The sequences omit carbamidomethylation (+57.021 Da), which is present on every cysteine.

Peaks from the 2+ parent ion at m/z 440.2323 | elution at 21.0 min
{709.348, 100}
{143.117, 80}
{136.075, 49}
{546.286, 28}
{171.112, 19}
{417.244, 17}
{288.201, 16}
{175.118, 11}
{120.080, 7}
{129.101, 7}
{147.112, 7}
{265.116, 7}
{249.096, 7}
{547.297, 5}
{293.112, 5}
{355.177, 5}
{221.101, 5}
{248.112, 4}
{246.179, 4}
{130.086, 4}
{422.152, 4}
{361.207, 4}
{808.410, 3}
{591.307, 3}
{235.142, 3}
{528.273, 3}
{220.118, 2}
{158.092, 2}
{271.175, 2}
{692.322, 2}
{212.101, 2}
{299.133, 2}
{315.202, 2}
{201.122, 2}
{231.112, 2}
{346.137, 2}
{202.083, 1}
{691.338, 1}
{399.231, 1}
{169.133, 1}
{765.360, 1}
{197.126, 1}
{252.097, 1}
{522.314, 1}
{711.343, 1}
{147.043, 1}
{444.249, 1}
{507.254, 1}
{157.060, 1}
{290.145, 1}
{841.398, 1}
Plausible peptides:
* AVYEEIR - 0.99
Monoisotopic mass: 878.4498 Da
Error: +0.3 ppm
Intensity explained: 80%
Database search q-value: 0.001
Protein match: Protein zwilch homolog (zwl-1, Q95XP9)
Location: 235-241
Protein's organism: Caenorhabditis elegans
Order not shown by the fragments: none
Ions assigned: 709.348 y5 | 143.117 a2 | 136.075 Y immonium | 546.286 y4 | 171.112 b2 | 417.244 y3 | 288.201 y2 | 175.118 y1 | 265.116 int(YE-CO) | 293.112 int(YE) | 355.177 y5++ | 422.152 int(YEE) | 808.410 y6 | 528.273 y4-H2O | 158.092 y1-NH3 | 271.175 y2-NH3 | 692.322 y5-NH3 | 691.338 y5-H2O | 399.231 y3-H2O

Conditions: Origin (species): Caenorhabditis elegans. Conditions of this sample: material: embryos; treatment: heat stress (26 °C); extract: GFP-Trap immunoprecipitation. The proteins had been digested by trypsin. The instrument in this experiment was Orbitrap Exploris 480; ions were fragmented by HCD.